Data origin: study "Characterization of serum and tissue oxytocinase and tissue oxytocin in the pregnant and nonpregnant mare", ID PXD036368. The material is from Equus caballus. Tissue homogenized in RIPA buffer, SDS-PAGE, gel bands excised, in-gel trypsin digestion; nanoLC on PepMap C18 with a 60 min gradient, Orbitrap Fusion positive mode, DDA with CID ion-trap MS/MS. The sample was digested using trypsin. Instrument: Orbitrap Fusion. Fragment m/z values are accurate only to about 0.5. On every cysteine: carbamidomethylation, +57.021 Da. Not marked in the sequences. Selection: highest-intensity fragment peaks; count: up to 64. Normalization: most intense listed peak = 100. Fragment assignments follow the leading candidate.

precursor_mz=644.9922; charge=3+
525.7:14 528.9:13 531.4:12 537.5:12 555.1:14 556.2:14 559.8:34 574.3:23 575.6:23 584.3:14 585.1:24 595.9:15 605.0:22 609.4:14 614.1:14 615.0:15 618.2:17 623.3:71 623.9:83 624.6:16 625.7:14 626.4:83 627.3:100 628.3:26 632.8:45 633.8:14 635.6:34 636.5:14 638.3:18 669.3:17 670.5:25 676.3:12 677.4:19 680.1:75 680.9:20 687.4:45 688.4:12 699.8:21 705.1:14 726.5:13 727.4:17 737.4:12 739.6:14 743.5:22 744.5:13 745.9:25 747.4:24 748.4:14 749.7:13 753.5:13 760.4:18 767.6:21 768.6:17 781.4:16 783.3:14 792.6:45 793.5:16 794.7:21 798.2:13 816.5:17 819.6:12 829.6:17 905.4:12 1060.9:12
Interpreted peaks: none made
First choice: unidentified
Observed mass: 1931.955 Da